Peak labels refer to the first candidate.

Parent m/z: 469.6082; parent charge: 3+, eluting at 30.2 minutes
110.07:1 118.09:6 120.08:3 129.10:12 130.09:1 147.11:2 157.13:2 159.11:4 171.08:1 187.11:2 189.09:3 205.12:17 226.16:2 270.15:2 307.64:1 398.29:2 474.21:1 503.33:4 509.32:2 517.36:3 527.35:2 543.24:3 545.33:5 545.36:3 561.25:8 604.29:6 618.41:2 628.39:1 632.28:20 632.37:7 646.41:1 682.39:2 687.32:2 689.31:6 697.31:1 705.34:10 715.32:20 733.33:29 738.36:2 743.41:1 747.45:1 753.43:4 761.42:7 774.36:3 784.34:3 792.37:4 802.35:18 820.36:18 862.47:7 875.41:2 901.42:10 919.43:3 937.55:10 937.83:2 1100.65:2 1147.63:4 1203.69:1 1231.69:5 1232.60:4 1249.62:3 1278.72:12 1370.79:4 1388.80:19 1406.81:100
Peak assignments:
mz,ion
147.11,y1 +K
503.33,y4 +SRI
632.37,y5 +E
761.42,y6 +E
862.47,y7 +T
398.29,b3 +RIK
545.36,b4 +F
646.41,b5 +T
1147.63,b9
129.10,y1-H2O
130.09,y1-NH3
743.41,y6-H2O
527.35,b4-H2O
628.39,b5-H2O
517.36,a4
618.41,a5
1406.81,parent
120.08,immonium F
Candidate peptides:
* RIKFTEESRIK | fairly confident
Modified residues: none
Molecular formula: C62H107N19O18
Mass error: -1.0 ppm
Bonds covered: 7 of 10
Protein match: Choline kinase alpha (CHKA, P35790)
Position in protein: 262-272
Species: Homo sapiens
Precursor neutral mass: 1405.803 Da
Order not shown by the fragments: R1-K3, S8-R9

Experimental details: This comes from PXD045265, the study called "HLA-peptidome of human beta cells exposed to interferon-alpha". Organism: Homo sapiens. Sample details: strain: ECN90 beta-cell line; material: pancreatic beta cells; treatment: interferon-alpha; fraction: odd HPLC fractions pool. Enzyme field: none; sample not digested. The measurements were made on Q Exactive HF.